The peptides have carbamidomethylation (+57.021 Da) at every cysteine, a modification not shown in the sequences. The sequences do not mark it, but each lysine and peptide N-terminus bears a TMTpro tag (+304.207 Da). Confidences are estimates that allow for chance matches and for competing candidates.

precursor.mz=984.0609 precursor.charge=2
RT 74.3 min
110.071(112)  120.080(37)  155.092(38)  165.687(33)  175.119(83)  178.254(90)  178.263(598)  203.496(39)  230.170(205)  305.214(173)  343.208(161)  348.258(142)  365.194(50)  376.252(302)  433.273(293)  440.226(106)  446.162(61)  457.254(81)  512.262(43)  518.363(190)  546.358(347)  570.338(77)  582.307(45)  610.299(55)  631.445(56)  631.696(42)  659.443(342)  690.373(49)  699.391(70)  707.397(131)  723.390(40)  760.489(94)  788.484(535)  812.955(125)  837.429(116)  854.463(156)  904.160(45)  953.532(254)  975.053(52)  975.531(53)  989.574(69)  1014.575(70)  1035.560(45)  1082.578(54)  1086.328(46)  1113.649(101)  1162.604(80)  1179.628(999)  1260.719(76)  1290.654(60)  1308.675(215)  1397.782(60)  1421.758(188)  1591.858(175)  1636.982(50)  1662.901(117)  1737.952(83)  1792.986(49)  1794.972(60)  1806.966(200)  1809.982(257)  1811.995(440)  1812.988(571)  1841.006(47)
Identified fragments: 175.119 [y1 +R]; 343.208 [y3 +PA]; 457.254 [y4 +N]; 570.338 [y5 +L]; 707.397 [y6 +H]; 854.463 [y7 +F]; 953.532 [y8 +V]; 1082.578 [y9 +E]; 1179.628 [y10 +P]; 1308.675 [y11 +E]; 1421.758 [y12 +L]; 1591.858 [y14 +GL]; 376.252 [b1 +A]; 433.273 [b2 +G]; 546.358 [b3 +L]; 659.443 [b4 +L]; 788.484 [b5 +E]; 1014.575 [b7 +PE]; 1113.649 [b8 +V]; 1260.719 [b9 +F]; 1397.782 [b10 +H]; 699.391 [b10 2+]; 812.955 [b12 2+ +LN]; 1792.986 [b14 +PA]; 440.226 [y4-NH3]; 690.373 [y6-NH3]; 837.429 [y7-NH3]; 1162.604 [y10-NH3]; 1290.654 [y11-H2O]; 348.258 [a1]; 518.363 [a3]; 631.445 [a4]; 760.489 [a5]; 975.053 [precursor-H2O 2+]; 365.194 [internal HLN]; 512.262 [internal FHLN]; 610.299 [internal PEVFH]; 110.071 [imm H]; 120.080 [imm F]; 305.214 [intact tag]
Best candidate: AGLLEPEVFHLNPAR (0.99)
PTMs: only the fixed ones
Chemical formula: C84[13C]7H144N22[15N]2O24
Error: +5.7 ppm
Backbone bonds with an ion: 13 of 14
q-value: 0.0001
From protein: Carnitine O-palmitoyltransferase 2, mitochondrial (Cpt2, P52825)
Residues the ladder does not order: P13-A14

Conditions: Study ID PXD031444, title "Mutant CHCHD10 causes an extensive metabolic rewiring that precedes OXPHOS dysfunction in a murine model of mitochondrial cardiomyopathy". Organism: Mus musculus. The sample: material: heart. Proteolysis was carried out with trypsin. Note that the data were acquired on Orbitrap Fusion Lumos with HCD fragmentation.